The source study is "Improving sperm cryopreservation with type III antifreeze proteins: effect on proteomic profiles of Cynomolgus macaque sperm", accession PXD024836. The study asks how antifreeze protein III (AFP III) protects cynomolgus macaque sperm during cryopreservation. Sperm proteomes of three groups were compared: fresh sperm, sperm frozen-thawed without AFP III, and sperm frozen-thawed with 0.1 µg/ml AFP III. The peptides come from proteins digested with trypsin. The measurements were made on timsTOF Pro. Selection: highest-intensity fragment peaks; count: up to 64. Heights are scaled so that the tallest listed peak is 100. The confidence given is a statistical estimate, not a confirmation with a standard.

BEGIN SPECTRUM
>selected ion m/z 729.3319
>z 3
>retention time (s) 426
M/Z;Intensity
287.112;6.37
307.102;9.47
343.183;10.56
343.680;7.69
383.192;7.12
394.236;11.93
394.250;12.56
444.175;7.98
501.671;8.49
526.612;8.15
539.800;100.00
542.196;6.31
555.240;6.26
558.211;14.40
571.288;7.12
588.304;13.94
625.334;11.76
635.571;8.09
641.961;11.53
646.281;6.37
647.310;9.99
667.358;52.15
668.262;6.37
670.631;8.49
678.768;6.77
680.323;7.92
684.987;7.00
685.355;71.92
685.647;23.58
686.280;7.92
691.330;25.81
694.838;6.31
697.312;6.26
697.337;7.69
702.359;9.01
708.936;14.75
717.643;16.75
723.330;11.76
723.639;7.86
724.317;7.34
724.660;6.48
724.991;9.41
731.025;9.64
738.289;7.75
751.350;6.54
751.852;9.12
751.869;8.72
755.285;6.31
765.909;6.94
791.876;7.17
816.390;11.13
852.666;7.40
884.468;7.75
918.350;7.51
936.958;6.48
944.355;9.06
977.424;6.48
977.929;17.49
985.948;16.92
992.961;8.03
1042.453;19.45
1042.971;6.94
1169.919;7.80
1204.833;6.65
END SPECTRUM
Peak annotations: 588.30 -> y5, 685.36 -> y6, 343.18 -> y6++, 539.80 -> y10++, 667.36 -> y13++, 985.95 -> y18++, 444.18 -> b4, 686.28 -> b6, 936.96 -> y18-H3PO4++, 668.26 -> b6-H2O, 723.33 -> precursor-H2O+++
Suggested sequence: NTNNNQS[Phospho]PSAPPAKPPSTQR
Assignment confidence: 0.85
Other candidates: another sequence or form - 0.15
PTMs: phosphorylation on S7; Elemental formula: C86H141N30O35P; Calculated monoisotopic mass: 2184.9913 Da; Error: -8.0 ppm; Matched intensity: 38%; Bond coverage: 7 of 19; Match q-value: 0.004; Neutral mass: 2184.974 Da